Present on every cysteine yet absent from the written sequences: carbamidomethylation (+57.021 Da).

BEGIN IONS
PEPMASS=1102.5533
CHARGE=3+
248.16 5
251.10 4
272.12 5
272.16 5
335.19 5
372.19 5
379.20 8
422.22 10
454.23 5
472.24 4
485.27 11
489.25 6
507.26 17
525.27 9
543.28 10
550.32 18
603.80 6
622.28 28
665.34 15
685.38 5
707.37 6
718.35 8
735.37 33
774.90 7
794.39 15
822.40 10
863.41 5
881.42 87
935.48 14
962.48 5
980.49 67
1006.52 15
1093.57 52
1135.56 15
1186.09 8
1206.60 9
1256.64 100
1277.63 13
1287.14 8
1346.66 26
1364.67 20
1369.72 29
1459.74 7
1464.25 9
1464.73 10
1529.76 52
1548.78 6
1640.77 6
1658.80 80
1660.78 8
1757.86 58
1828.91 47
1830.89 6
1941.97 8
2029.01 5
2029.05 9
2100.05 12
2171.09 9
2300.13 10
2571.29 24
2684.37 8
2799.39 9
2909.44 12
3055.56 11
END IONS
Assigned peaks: 248.16 = y(2); 335.19 = y(3); 422.22 = y(4); 550.32 = y(5); 665.34 = y(6); 794.39 = y(7); 881.42 = y(8); 980.49 = y(9); 1093.57 = y(10); 1256.64 = y(11); 1369.72 = y(12); 1529.76 = y(13); 1658.80 = y(14); 1757.86 = y(15); 1828.91 = y(16); 1941.97 = y(17); 2029.01 = y(18); 2100.05 = y(19); 2171.09 = y(20); 2300.13 = y(21); 1186.09 = y(22)++; 2571.29 = y(24); 2684.37 = y(25); 2799.39 = y(26); 3055.56 = y(28); 251.10 = b(2); 379.20 = b(3); 507.26 = b(4); 622.28 = b(5); 735.37 = b(6); 822.40 = b(7); 935.48 = b(8); 1006.52 = b(9); 1135.56 = b(10); 1206.60 = b(11); 603.80 = b(11)++; 1277.63 = b(12); 1364.67 = b(13); 1548.78 = b(15); 774.90 = b(15)++; 863.41 = y(8)-H2O; 962.48 = y(9)-H2O; 1640.77 = y(14)-H2O; 2909.44 = y(27)-H2O; 489.25 = b(4)-H2O; 718.35 = b(6)-NH3; 1346.66 = b(13)-H2O; 1459.74 = b(14)-H2O; 707.37 = a(6); 272.12 = int AEA; 272.16 = int SLA; 372.19 = int KQD; 485.27 = int KQDI
Top candidate: SYKQDISLAEAASLAVECIYLVSEDKSSTK
Estimated confidence: 99%
Next best: n/a
Elemental formula: C143H233N35O52S
Calculated monoisotopic mass: 3304.6385 Da
Error: -0.1 ppm
Intensity explained: 93%
From protein: Proteasome subunit alpha (psmA1, A0A060HMB0)
Protein positions: 178-207
Protein's organism: Nitrososphaera viennensis
Measured neutral mass: 3304.638 Da

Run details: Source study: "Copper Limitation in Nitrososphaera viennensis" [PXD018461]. The analysed material came from Nitrososphaera viennensis EN76. Recorded for this sample: strain: EN76; material: cells; treatment: copper limitation (TETA chelator); time: 13 days; extract: TRIzol protein extract. Protein digestion was performed with trypsin. MS/MS acquired on Q Exactive Plus. Where isotope peaks gave a fragment's charge, it was converted to its singly charged m/z.